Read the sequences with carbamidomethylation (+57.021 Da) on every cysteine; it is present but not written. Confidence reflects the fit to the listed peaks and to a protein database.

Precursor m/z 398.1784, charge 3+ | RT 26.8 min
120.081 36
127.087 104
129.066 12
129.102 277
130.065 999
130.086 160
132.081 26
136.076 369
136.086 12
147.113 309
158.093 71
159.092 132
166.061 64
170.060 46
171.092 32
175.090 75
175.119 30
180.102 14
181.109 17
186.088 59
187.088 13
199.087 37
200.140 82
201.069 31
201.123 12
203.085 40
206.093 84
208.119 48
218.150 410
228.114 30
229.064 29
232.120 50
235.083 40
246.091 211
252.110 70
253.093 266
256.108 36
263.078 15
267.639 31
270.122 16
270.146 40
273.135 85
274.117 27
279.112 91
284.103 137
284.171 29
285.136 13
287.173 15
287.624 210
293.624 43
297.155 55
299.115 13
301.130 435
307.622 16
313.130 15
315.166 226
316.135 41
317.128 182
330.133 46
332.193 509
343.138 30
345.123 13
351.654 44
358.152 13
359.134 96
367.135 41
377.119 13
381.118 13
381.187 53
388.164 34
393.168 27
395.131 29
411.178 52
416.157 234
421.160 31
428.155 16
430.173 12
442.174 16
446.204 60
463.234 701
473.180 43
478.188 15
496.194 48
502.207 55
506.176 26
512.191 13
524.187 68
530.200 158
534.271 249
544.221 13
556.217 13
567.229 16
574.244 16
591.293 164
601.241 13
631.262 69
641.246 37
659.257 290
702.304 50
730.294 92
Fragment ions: y1 at 147.113 | y2 at 218.150 | y3 at 332.193 | y4 at 463.234 | y4^2 at 232.120 | y5 at 534.271 | y5^2 at 267.639 | y6 at 591.293 | b2 at 301.130 | b3 at 416.157 | b5 at 659.257 | b5^2 at 330.133 | b6 at 730.294 | y1-18 at 129.102 | y1-17 at 130.086 | y2-18 at 200.140 | y2-17 at 201.123 | y3-17 at 315.166 | y4-17 at 446.204 | b5-18 at 641.246 | a2 at 273.135 | a3 at 388.164 | a5 at 631.262 | a6 at 702.304 | int GA at 129.066 | int NA-28 at 158.093 | int AM-28 at 175.090 | int NA at 186.088 | int AM at 203.085 | int MN at 246.091 | int HD at 253.093 | int AMN at 317.128 | int DWG at 359.134 | int DWGA at 430.173 | int HDWG at 496.194 | Y immonium at 136.076 | W immonium at 159.092
Matches:
1. YHDWGAMNAK (high)
Mods: none
Chemical formula: C53H73N15O15S
Precursor error: +0.2 ppm
From protein: Gamma-crystallin D (CRYGD, P08209)
Observed mass: 1191.513 Da

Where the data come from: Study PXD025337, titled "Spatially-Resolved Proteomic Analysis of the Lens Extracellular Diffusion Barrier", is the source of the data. The sample under study is from Bos taurus. Recorded for this sample: material: lens cortex (laser capture microdissected). The digest was prepared with trypsin. The instrument was Q Exactive Plus, and the fragmentation method was HCD.